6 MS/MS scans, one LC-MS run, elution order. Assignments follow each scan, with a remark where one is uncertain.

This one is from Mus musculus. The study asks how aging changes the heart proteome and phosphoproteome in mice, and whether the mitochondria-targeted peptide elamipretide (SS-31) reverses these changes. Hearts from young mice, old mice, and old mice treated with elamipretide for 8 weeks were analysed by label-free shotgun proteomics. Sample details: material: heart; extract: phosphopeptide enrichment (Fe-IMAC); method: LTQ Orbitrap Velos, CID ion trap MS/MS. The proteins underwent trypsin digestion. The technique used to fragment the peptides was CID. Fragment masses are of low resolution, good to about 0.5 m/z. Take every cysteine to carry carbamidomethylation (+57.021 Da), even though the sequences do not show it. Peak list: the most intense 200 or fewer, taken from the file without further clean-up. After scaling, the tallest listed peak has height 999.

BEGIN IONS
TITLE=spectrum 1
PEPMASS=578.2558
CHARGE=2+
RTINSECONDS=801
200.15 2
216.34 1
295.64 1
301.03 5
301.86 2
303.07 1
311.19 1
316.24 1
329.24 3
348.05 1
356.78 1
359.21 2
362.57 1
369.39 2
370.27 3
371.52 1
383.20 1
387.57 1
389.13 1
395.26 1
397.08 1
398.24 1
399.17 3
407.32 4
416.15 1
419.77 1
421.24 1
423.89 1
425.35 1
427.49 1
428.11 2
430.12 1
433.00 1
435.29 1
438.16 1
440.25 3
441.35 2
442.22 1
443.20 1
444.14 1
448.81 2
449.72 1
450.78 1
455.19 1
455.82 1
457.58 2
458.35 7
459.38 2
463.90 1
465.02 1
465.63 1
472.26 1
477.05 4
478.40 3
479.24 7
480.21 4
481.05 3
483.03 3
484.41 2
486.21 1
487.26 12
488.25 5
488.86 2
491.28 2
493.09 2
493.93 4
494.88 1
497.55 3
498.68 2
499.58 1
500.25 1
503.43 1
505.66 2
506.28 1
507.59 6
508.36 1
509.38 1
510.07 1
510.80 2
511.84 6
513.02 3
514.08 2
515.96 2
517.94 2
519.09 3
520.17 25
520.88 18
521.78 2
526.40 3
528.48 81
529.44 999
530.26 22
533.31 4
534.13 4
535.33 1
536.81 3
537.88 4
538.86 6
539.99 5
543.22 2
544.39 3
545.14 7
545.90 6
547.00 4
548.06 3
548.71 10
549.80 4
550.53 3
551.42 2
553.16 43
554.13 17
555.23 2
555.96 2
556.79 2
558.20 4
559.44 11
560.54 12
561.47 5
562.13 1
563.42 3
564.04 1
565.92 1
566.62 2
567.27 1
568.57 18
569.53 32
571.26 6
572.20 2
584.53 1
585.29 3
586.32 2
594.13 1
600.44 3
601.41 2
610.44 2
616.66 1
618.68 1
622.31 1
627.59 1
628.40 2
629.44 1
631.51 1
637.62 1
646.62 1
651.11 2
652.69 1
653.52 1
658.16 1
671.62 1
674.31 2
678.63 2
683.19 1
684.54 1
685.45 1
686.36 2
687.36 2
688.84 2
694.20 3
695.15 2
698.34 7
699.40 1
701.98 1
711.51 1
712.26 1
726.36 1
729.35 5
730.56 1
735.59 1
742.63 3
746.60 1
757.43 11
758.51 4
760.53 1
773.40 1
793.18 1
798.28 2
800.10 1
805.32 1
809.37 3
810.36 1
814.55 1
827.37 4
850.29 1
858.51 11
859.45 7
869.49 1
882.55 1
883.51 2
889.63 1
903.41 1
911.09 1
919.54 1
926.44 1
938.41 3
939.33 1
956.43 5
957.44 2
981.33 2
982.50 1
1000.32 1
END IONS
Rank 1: AKEELGEGS[Phospho]R
Certainty: 0.90
Elemental formula: C43H75N14O21P
Monoisotopic mass: 1154.4969 Da
Error: +0.1 ppm
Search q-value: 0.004
From protein: Trimeric intracellular cation channel type A (Tmem38a, Q3TMP8)
Fragment annotation:
y4	528.48
b5-H2O	553.16
precursor-H3PO4++	529.44
precursor-H2O++	569.53
b5-H2O isotope	554.13

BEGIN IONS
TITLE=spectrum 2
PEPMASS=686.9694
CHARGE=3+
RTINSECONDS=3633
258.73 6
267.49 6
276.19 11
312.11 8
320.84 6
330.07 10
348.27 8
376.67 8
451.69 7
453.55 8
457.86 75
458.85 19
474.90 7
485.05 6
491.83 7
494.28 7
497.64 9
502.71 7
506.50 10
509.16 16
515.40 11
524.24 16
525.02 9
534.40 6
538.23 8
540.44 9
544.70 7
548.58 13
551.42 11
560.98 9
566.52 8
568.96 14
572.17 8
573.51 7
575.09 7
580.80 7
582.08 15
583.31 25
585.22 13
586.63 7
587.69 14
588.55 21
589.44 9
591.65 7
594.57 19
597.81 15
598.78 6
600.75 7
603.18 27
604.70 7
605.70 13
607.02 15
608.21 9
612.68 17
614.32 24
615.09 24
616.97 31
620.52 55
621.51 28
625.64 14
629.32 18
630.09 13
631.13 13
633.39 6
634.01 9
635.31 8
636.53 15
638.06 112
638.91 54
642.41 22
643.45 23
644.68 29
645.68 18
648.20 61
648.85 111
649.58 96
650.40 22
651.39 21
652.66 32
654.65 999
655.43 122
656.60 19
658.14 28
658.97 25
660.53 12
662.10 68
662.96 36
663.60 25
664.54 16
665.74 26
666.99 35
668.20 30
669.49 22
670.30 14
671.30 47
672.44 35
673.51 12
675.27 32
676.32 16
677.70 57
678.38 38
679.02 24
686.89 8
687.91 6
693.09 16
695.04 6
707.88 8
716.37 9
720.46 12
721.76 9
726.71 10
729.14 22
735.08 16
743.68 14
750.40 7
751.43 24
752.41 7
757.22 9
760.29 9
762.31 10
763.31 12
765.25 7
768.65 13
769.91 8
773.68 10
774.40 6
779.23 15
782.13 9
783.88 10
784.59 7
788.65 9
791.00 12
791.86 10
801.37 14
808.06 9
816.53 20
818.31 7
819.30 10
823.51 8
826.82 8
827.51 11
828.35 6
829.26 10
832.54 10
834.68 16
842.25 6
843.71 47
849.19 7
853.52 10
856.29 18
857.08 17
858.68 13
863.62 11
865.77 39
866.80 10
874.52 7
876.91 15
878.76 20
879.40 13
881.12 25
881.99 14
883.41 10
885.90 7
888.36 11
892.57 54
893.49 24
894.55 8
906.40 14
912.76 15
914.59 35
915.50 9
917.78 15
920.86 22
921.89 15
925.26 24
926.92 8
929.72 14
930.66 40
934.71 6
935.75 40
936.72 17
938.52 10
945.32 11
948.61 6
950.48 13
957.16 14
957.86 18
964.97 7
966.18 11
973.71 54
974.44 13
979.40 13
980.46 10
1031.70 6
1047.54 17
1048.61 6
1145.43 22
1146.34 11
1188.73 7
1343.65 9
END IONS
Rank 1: LSEYKS[Phospho]ELDYMSKEEK
Certainty: 0.75
Also possible: LS[Phospho]EYKSELDYMSKEEK - 0.15
From protein: Titin (Ttn, A2ASS6)
Fragment annotation, taking the likeliest candidate:
y6	751.43
y7	914.59
y15++	973.71
y15+++	649.58
b9	1145.43
b14++	892.57
y13-H3PO4++	816.53
y14-H3PO4++	881.12
b14-H3PO4++	843.71
precursor-H3PO4+++	654.65
y6 isotope	752.41
y7 isotope	915.50
b9 isotope	1146.34

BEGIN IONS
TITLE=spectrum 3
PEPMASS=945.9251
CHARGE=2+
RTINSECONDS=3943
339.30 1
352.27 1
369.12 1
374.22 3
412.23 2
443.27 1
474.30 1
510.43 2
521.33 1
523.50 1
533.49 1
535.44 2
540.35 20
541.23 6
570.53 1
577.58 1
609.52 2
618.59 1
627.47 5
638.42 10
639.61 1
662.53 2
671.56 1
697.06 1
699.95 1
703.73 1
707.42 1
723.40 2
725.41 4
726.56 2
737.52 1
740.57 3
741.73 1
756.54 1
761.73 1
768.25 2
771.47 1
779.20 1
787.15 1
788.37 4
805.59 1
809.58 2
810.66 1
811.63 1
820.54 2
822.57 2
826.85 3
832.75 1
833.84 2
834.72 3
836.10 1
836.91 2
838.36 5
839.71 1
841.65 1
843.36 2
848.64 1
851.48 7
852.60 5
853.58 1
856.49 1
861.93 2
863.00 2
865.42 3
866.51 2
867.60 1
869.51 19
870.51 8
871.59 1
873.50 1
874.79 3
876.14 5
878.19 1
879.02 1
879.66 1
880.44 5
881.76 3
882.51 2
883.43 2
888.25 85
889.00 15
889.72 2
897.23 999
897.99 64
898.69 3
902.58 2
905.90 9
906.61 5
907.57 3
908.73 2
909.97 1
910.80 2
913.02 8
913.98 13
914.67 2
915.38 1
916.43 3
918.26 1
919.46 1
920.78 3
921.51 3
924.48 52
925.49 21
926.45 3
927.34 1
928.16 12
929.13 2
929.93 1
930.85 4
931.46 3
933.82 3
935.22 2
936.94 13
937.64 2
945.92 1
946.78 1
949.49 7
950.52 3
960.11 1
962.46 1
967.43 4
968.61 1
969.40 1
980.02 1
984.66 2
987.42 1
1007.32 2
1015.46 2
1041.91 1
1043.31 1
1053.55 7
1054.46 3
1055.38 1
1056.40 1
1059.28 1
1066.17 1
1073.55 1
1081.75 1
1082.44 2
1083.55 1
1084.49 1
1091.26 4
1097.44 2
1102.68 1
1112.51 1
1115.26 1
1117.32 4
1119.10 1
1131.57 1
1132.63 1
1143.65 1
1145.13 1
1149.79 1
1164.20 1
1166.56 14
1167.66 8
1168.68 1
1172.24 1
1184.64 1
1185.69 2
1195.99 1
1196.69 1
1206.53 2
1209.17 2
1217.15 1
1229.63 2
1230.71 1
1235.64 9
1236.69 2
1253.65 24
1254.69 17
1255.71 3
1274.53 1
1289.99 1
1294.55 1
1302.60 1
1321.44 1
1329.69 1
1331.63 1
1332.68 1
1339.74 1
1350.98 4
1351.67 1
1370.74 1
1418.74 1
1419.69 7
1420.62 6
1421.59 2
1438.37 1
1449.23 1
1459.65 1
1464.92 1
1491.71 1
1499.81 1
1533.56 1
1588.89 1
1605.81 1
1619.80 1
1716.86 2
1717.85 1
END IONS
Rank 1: AFTGREFDELSPS[Phospho]AQR
Certainty: 0.55
Fragment annotation:
b8	924.48
b11	1253.65
precursor-H3PO4++	897.23
b8 isotope	925.49
b11 isotope	1254.69

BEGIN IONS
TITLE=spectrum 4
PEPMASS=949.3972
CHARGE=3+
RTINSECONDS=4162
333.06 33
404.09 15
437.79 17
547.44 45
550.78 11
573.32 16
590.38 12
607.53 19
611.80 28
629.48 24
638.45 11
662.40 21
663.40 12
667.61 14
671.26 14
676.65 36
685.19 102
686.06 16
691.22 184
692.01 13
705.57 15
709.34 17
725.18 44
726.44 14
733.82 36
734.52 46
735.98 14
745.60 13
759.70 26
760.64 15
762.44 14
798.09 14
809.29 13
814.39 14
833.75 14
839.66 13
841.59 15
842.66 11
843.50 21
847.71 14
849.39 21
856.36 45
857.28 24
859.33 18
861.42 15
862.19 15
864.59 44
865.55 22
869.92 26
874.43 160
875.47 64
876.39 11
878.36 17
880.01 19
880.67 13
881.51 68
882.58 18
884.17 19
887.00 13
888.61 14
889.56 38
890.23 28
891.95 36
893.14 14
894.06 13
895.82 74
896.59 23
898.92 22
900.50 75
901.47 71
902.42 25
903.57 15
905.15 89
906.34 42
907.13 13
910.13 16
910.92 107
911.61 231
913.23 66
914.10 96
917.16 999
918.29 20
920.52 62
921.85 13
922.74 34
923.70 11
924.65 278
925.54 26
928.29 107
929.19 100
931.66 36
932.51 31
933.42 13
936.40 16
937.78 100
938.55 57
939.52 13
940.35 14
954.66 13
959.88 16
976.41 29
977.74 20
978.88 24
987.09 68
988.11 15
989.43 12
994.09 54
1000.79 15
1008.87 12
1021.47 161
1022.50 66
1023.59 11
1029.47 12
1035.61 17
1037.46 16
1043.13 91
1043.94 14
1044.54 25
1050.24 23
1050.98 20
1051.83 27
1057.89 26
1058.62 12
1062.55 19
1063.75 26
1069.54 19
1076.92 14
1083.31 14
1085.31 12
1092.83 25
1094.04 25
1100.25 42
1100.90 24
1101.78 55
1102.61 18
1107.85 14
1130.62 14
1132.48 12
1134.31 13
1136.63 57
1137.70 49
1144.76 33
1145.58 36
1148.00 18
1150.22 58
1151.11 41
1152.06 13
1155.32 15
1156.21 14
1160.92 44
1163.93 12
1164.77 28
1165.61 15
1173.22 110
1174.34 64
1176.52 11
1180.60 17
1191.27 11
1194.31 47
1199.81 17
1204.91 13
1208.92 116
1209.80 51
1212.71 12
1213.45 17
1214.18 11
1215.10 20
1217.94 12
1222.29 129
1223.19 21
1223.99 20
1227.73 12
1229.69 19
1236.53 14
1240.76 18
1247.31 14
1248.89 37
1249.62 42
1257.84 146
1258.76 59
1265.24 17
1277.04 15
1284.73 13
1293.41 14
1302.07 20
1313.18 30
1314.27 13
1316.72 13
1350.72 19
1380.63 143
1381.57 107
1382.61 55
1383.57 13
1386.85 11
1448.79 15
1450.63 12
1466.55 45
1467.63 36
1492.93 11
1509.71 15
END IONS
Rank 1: M[Oxidation]GQAGSTISNS[Phospho]HAQPFDFPDDSQNAK
Certainty: 0.65
Also possible: M[Oxidation]GQAGSTIS[Phospho]NSHAQPFDFPDDSQNAK - 0.25
From protein: Gap junction alpha-1 protein (Gja1, P23242)
Fragment annotation, taking the likeliest candidate:
y5	547.44
y6	662.40
y8	874.43
y9	1021.47
y10	1136.63
y12	1380.63
y12++	691.22
y18++	1043.13
y22++	1222.29
b3	333.06
b9	849.39
b14	1466.55
y18-H3PO4++	994.09
y22-H3PO4++	1173.22
b14-H3PO4++	685.19
b17-H3PO4++	864.59
b18-H3PO4++	937.78
b23-H3PO4++ or y23-H3PO4++	1208.92
y23++ or b23++	1257.84
precursor-H3PO4+++	917.16
y6 isotope	663.40
y8 isotope	875.47
y9 isotope	1022.50
y10 isotope	1137.70
y12 isotope	1381.57
b14 isotope	1467.63

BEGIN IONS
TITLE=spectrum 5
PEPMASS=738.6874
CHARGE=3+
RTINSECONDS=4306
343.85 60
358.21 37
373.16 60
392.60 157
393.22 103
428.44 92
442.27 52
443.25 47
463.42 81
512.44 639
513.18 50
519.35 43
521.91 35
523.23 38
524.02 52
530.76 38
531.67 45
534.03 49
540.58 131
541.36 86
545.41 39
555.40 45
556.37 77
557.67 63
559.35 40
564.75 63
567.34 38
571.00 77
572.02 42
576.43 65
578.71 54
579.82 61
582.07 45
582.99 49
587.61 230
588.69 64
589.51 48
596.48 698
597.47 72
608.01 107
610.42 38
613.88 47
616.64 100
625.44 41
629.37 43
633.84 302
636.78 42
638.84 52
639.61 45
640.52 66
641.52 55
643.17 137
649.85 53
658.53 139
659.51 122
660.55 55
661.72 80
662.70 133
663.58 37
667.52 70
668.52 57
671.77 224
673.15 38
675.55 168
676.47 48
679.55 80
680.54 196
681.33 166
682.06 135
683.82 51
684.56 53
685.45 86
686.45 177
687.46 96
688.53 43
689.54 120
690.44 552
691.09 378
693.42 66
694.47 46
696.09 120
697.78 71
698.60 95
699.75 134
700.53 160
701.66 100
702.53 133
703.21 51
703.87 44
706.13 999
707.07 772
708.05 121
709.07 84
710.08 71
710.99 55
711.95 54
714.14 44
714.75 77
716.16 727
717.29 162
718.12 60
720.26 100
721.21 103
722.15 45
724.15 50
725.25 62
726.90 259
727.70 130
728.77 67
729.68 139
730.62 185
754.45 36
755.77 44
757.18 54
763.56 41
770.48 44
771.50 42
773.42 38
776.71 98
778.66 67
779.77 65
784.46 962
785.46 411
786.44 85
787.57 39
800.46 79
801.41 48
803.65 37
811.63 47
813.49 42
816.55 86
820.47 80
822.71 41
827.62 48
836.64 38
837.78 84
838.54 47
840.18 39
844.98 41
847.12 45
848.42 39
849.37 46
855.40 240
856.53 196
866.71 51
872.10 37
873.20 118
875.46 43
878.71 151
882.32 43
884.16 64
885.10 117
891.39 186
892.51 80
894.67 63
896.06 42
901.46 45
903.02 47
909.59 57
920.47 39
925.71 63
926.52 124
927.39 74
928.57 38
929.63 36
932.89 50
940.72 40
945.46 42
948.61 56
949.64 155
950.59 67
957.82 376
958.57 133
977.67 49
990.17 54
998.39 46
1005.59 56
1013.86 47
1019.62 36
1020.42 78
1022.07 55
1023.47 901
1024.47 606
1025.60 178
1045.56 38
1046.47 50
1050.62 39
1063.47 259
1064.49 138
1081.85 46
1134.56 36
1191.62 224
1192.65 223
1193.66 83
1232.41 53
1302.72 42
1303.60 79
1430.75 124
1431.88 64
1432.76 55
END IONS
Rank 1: TAKPFLGSM[Oxidation]NQPAAPFS[Phospho]PTR
Certainty: 0.95
Elemental formula: C95H149N26O31PS
Monoisotopic mass: 2213.0340 Da
Error: +2.9 ppm
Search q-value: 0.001
From protein: Synaptopodin-2 (Synpo2, Q91YE8)
Fragment annotation:
y3	373.16
y6	784.46
y7	855.40
y7++	428.44
y8	926.52
y9	1023.47
y9++	512.44
y17++	957.82
b5	545.41
b9	949.64
b10	1063.47
b11	1191.62
b11++	596.48
b13++	680.54
b14	1430.75
b14++	716.16
y4-H3PO4	442.27
y6-H3PO4	686.45
precursor-H3PO4+++	706.13
y6-H3PO4 isotope	687.46
y6 isotope	785.46
y8 isotope	927.39
b9 isotope	950.59
y9 isotope	1024.47
b10 isotope	1064.49
b14 isotope	1431.88

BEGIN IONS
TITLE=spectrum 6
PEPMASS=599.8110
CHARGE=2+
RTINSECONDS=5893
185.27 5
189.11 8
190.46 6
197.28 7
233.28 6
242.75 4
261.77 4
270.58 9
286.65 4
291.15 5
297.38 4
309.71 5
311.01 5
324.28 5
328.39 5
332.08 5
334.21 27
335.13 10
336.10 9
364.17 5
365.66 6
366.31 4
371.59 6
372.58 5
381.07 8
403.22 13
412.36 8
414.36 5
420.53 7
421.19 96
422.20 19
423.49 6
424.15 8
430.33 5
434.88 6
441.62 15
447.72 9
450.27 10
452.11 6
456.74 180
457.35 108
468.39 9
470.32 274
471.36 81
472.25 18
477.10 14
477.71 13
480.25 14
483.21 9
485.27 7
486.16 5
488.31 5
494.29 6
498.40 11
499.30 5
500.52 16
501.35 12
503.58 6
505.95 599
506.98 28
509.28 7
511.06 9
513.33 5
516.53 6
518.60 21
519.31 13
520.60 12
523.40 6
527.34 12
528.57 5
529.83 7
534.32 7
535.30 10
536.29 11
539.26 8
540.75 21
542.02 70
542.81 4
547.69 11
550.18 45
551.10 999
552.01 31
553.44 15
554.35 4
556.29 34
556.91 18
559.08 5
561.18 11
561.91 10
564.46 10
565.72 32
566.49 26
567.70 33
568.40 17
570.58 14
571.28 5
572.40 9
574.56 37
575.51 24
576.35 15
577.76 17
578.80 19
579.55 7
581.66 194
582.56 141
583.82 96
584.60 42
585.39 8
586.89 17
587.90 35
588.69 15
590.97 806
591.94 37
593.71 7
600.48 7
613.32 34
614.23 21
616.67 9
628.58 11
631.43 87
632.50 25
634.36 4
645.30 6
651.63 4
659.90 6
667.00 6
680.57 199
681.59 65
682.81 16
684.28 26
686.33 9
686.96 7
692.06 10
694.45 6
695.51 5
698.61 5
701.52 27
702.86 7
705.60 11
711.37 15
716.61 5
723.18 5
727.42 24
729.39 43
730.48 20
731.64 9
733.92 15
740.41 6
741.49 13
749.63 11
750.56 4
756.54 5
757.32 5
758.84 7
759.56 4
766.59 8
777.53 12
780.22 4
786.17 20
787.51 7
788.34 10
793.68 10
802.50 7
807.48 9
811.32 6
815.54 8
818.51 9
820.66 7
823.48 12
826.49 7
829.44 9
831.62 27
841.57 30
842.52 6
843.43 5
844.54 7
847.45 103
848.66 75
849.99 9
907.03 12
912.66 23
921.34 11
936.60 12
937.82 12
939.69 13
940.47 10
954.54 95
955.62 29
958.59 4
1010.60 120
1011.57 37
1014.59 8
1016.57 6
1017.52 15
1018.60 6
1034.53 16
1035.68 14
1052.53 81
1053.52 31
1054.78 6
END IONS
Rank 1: STYS[Phospho]PLPLLK
Certainty: 0.99
Elemental formula: C53H88N11O18P
Monoisotopic mass: 1197.6046 Da
Error: +2.3 ppm
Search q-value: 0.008
From protein: Cardiac-enriched FHL2-interacting protein (CEFIP, D3Z1D3)
Fragment annotation:
y4	470.32
y6	680.57
y7	847.45
y8	1010.60
y8++	505.95
b6	729.39
b9	1052.53
y8-H3PO4	912.66
b3-H2O	334.21
b4-H3PO4	421.19
b6-H3PO4	631.43
b8-H3PO4	841.57
b9-H3PO4	954.54
precursor-H3PO4++	551.10
precursor-H2O++	590.97
b4-H3PO4 isotope	422.20
y4 isotope	471.36
b6-H3PO4 isotope	632.50
y6 isotope	681.59
b6 isotope	730.48
b8-H3PO4 isotope	842.52
b9-H3PO4 isotope	955.62
y8 isotope	1011.57
b9 isotope	1053.52